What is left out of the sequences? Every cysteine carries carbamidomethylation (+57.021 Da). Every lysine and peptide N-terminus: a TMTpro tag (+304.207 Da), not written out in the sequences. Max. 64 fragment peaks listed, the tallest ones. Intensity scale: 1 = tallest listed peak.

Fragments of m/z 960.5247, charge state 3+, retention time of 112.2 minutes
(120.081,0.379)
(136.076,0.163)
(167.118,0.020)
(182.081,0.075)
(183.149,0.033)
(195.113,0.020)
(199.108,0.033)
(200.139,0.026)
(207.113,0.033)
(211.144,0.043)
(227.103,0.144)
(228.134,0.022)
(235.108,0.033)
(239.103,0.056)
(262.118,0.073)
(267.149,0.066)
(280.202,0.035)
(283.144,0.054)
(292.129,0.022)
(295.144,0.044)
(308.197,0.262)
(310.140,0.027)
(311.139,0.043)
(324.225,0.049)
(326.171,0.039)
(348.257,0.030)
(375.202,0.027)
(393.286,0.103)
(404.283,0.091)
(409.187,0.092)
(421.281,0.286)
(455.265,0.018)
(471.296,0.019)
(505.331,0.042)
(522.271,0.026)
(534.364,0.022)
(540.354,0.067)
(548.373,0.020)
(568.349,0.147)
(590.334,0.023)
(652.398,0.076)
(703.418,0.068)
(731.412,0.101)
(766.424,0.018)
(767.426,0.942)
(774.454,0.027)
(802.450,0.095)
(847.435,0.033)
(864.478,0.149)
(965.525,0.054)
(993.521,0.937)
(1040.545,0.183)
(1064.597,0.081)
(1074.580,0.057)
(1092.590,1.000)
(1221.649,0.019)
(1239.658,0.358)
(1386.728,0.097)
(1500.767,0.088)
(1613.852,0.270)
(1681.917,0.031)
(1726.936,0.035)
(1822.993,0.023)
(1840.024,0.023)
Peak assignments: 182.081 (y1 +Y), 239.103 (y2 +G), 310.140 (y3 +A), 1040.545 (y9), 404.283 (b1 +V), 505.331 (b2 +T), 652.398 (b3 +F), 767.426 (b4 +D), 864.478 (b5 +P), 993.521 (b6 +E), 1092.590 (b7 +V), 1239.658 (b8 +F), 1386.728 (b9 +F), 1500.767 (b10 +N), 1613.852 (b11 +I), 1726.936 (b12 +L), 1840.024 (b13 +L), 292.129 (y3-H2O), 1074.580 (b7-H2O), 1221.649 (b8-H2O), 1822.993 (b13-NH3), 965.525 (a6), 1064.597 (a7), 167.118 (int(PP-CO)), 183.149 (int(LP-CO)), 195.113 (int(PP)), 199.108 (int(PE-CO)), 200.139 (int(NI-CO)), 207.113 (int(YA-CO)), 211.144 (int(LP)), 227.103 (int(PE)), 228.134 (int(NI)), 235.108 (int(YA)), 262.118 (int(FN)), 267.149 (int(FF-CO)), 283.144 (int(FY-CO)), 295.144 (int(FF)), 308.197 (int(LPP)), 311.139 (int(FY)), 324.225 (int(LLP)), 326.171 (int(PEV)), 375.202 (int(FNI)), 409.187 (int(FFN)), 421.281 (int(LLPP)), 471.296 (int(PIIF)), 522.271 (int(FFNI)), 568.349 (int(PPIIF)), 731.412 (int(PPIIFY)), 120.081 (immonium F), 136.076 (immonium Y)
Top candidate: VTFDPEVFFNILLPPIIFYAGY
Certainty: very high
Competing matches: none found
Elemental formula: C139[13C]7H208N24[15N]2O34 | Calculated monoisotopic mass: 2878.5522 Da | Precursor error: +0.0 ppm | Share of listed intensity explained: 92% | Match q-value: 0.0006 | Measured neutral mass: 2878.552 Da | Cleavage: one end was not made by the enzyme | Residues whose order the peaks leave open: P14-Y19

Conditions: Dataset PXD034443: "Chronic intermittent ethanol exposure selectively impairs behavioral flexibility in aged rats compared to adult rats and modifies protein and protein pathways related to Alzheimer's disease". The sample analysed here came from Rattus norvegicus. Sample conditions: material: hippocampus; time: young adult (8 weeks old at start); tmt mix: ethanol gavage and water gavage rats; fraction: 6. Digest: trypsin. Mass spectrometer: Q Exactive HF.